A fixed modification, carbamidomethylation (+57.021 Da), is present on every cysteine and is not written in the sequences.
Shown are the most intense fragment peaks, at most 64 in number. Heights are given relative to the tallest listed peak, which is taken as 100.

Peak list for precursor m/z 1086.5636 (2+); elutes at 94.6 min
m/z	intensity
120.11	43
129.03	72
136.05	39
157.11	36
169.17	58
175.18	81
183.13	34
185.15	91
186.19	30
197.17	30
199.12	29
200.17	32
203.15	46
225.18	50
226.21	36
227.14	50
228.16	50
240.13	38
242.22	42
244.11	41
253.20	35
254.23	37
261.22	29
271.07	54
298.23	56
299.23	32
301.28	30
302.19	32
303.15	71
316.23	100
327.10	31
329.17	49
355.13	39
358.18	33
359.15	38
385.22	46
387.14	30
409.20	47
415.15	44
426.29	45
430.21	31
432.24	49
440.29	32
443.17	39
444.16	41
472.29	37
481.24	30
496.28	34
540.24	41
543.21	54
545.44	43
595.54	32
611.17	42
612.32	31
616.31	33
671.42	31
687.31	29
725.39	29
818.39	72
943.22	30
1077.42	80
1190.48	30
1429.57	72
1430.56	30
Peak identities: y1 175.18 | y2 303.15 | y3 432.24 | y4 545.44 | y5 616.31 | y6 687.31 | y7 818.39 | y10 1077.42 | y11 1190.48 | y14 1429.57 | b2 185.15 | b3 316.23 | b4 415.15 | b5 543.21 | b3-H2O 298.23 | b7-H2O 725.39 | a2 or y1-H2O 157.11 | y14 13C 1430.56
Interpretation: IAMVQLSPAALGSDMAAIEQR
Estimated probability: 0.99
Precursor mass error: +2.2 ppm | Intensity explained: 36% | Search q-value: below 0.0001 | Precursor neutral mass: 2171.113 Da | Order not shown by the fragments: I1-A2, L6-S7, P8-A10, G12-D14

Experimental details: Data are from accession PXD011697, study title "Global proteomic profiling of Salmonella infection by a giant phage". Species: Salmonella phage SPN3US. Experimental condition: material: cells; medium: M9CA medium with glucose. Digestion was done with trypsin. Run on Orbitrap Fusion Lumos. MS2 resolution: low (0.5 m/z tolerance).